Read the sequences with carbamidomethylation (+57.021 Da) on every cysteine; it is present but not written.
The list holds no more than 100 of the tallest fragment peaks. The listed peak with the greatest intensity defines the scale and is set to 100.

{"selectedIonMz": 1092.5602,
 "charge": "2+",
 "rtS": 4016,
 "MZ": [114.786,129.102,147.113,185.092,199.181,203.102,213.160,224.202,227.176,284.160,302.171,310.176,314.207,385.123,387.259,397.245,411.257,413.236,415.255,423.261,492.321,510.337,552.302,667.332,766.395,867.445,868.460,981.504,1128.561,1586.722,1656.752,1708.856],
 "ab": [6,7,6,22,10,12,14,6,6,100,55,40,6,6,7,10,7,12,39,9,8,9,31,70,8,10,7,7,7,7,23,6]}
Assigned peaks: {"y1-H2O": 129.102, "y1": 147.113, "b2-H2O": 185.092, "internal LL-CO": 199.181, "b2": 203.102, "internal VL": 213.160, "internal LL": 227.176, "b3-H2O": 284.160, "b3": 302.171, "y2": 310.176, "internal TVL": 314.207, "a4": 387.259, "b4-H2O": 397.245, "b4": 415.255, "y3": 423.261, "y4": 552.302, "y5": 667.332, "y6": 766.395, "y7": 867.445, "y9": 1128.561}
Candidate: TTVLLADINDFNTVN(deam)EIYK - 99%
Modified residues: deamidation on N15
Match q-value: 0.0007
Neutral mass: 2183.106 Da

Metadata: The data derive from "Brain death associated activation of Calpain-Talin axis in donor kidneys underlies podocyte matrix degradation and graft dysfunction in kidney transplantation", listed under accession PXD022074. The sample derives from Homo sapiens. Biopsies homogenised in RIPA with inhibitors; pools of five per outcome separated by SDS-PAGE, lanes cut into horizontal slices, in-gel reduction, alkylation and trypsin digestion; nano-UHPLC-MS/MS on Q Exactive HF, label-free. Recorded for this sample: run type: fraction series; material: kidney cortex biopsy, pooled; fraction: gel slice 23. The enzyme used for digestion was trypsin. Spectra were acquired on Q Exactive HF.